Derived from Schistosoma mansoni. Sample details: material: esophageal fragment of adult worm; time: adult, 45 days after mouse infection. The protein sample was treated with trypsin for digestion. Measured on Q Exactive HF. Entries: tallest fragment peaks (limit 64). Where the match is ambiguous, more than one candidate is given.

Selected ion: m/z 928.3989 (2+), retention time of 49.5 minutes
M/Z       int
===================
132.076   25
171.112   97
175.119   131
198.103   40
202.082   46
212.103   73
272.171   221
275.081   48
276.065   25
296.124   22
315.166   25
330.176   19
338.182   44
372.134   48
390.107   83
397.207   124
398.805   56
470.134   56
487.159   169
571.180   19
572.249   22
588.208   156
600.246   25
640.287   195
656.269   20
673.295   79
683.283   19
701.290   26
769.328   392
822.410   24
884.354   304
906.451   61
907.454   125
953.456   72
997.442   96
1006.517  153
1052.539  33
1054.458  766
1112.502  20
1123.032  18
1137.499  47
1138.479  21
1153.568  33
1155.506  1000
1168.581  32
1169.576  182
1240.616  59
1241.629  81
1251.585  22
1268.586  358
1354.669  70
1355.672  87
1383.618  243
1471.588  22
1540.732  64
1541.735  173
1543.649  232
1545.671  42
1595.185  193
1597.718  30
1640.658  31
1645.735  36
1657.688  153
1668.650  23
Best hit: TPNC[+57.0215]DITGLDEGNMYR
Confidence: 0.99
Elemental formula: C75H118N22O29S2
Theoretical neutral mass: 1854.7876 Da
Share of listed intensity explained: 68%
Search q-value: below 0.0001
Measured neutral mass: 1854.783 Da
Assignments:
m/z 175.119: y1
m/z 338.182: y2
m/z 640.287: y5
m/z 769.328: y6
m/z 884.354: y7
m/z 997.442: y8
m/z 1054.458: y9
m/z 1155.506: y10
m/z 1268.586: y11
m/z 1383.618: y12
m/z 1543.649: y13
m/z 1657.688: y14
m/z 588.208: b5
m/z 701.290: b6
m/z 1137.499: y10-H2O
m/z 1138.479: y10-NH3
m/z 1640.658: y14-NH3
m/z 296.124: b3-NH3
m/z 571.180: b5-NH3
m/z 683.283: b6-H2O
m/z 171.112: a2
m/z 673.295: a6
m/z 212.103: internal PN
m/z 275.081: internal NC[+57.0215]
m/z 276.065: internal C[+57.0215]D
m/z 372.134: internal PNC[+57.0215]
m/z 390.107: internal NC[+57.0215]D
m/z 487.159: internal PNC[+57.0215]D
m/z 600.246: internal PNC[+57.0215]DI